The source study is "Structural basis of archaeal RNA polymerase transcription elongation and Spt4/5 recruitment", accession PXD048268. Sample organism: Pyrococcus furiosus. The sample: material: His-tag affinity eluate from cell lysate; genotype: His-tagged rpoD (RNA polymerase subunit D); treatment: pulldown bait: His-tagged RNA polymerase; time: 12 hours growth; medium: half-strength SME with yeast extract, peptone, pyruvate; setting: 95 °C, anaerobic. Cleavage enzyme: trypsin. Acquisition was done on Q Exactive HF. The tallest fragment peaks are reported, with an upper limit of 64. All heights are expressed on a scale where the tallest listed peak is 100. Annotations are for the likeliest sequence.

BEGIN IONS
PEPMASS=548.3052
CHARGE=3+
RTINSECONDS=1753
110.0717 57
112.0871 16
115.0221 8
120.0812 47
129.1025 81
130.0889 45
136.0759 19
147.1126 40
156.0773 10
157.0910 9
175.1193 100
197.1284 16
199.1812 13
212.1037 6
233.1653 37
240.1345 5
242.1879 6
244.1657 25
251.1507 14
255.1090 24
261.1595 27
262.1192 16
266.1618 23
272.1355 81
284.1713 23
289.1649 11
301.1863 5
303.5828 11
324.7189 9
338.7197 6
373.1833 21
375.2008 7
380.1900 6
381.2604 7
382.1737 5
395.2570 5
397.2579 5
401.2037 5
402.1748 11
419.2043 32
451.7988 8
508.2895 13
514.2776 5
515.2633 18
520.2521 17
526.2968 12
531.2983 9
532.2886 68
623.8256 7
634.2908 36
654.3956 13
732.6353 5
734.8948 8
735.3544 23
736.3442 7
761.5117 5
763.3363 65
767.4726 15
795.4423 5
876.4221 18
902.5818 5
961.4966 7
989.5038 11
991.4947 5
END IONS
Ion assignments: [(147.11, "y1 +K"), (284.17, "y2 +H"), (397.26, "y3 +I"), (526.30, "y4 +E"), (654.40, "y5 +K"), (767.47, "y6 +I"), (373.18, "b3 +RSE"), (520.25, "b4 +F"), (634.29, "b5 +N"), (763.34, "b6 +E"), (382.17, "b6^2+"), (876.42, "b7 +I"), (989.50, "b8 +I"), (623.83, "b10^2+ +KE"), (129.10, "y1-H2O"), (266.16, "y2-H2O"), (508.29, "y4-H2O"), (734.89, "y12-H2O^2+"), (380.19, "internal EIH"), (110.07, "imm(H)"), (112.09, "imm(R-NH3)"), (120.08, "imm(F)")]
Best candidate: RSEFNEIIKEIHK - high
Molecular formula: C73H119N21O22 | Theoretical neutral mass: 1641.8839 Da | Intensity explained: 42% | Cleavages seen: 10 of 12 | Precursor neutral mass: 1641.894 Da